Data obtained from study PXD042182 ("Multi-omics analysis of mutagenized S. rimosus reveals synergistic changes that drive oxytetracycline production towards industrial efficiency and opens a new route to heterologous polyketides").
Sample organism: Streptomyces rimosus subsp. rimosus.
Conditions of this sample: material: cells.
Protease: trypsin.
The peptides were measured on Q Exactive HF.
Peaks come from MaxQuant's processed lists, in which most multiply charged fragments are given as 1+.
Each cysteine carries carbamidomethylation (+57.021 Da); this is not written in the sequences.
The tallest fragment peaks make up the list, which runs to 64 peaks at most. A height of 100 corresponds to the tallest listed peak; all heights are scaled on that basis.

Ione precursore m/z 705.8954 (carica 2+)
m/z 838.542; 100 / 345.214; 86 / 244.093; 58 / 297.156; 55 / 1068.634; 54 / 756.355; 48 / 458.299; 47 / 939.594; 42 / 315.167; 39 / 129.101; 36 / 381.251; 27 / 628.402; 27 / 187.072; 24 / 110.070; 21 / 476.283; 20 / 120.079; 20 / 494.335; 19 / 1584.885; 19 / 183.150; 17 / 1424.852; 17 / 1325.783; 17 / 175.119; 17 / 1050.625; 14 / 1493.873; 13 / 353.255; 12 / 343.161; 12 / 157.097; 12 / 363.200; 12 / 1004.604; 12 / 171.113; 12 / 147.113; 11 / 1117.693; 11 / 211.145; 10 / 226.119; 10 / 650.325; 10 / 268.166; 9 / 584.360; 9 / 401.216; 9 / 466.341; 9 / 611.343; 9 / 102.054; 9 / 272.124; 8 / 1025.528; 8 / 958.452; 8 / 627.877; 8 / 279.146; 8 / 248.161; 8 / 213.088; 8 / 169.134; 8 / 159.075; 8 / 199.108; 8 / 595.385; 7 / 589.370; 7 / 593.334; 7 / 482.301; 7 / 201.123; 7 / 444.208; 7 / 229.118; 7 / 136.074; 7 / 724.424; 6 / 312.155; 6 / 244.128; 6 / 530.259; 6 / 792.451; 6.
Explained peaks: y1 +K 147.113, y2 +T 248.161, y3 +P 345.214, y4 +L 458.299, y6 +GI 628.402, y8 +PI 838.542, y9 +T 939.594, y10 +E 1068.634, y11²⁺ +V 584.360, b2 +AD 187.072, b3 +G 244.093, b4 +V 343.161, y10-H2O 1050.625, a2 159.075, a4 315.167, internal GV 157.097, internal IG 171.113, internal PI-CO 183.150, internal TP 199.108, internal VE-CO 201.123, internal PI 211.145, internal VE 229.118, internal PIG 268.166, internal DGV 272.124, internal PIGI 381.251, internal PIGIL 494.335, imm(E) 102.054
Candidates, best first:
* ADGVETPIGILPTK (0.99)
Formula: C63H107N15O21 | Calculated mass: 1409.7766 Da | Precursor error: -0.2 ppm | Share of listed intensity explained: 58% | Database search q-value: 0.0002 | Protein: Phosphoenolpyruvate carboxykinase [GTP] (pckG, A0ABY3YZD8) | Location: 534-547 | Organism: Streptomyces rimosus | Measured neutral mass: 1409.776 Da | Stretches of unproven order: A1-D2, P7-I8, G9-I10